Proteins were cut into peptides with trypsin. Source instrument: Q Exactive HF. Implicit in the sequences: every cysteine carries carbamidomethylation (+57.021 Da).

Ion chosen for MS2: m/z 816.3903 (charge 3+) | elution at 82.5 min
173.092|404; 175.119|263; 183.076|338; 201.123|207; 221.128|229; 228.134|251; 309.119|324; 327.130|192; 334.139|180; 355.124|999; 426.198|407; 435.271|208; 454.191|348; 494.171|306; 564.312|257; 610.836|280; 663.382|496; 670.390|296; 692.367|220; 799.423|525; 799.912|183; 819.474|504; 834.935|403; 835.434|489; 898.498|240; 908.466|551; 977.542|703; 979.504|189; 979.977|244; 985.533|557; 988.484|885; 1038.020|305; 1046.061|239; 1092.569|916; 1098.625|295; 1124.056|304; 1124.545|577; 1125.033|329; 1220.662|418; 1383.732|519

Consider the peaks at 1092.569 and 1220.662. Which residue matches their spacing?
The match is lysine (K): gap 128.093, residue mass 128.095.

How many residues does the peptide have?
Number of residues: 22.

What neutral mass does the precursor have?
Using (m/z − 1.00728) × 3, the mass is 2446.149 Da.

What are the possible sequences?
1) EAGDVCFADVYKDGTGVVEFLR | almost certain

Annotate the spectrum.
| m/z | ion |
|---|---|
| 173.092 | a2 |
| 175.119 | y1 |
| 183.076 | b2-H2O |
| 334.139 | int. FAD |
| 355.124 | b4-H2O |
| 435.271 | y3 |
| 454.191 | b5-H2O |
| 494.171 | int. CFAD |
| 564.312 | y4 |
| 610.836 | y11²⁺ |
| 663.382 | y5 |
| 692.367 | y12²⁺ |
| 799.423 | y14²⁺ |
| 819.474 | y7 |
| 834.935 | y15²⁺ |
| 835.434 | y15²⁺ isotope |
| 908.466 | y16²⁺ |
| 977.542 | y9 |
| 979.977 | y17-NH3²⁺ |
| 988.484 | y17²⁺ |
| 1038.020 | y18²⁺ |
| 1092.569 | y10 |
| 1220.662 | y11 |
| 1383.732 | y12 |

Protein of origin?
RRM domain-containing protein (100121801, A0A7M7LJK8), residues 152 to 173.

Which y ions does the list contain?
y1, y3, y4, y5, y7, y9, y10, y11, y12, y14, y15, y16, y17 and y18.

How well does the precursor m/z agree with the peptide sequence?
From the calculated m/z, 816.3898, an error of +0.7 ppm follows.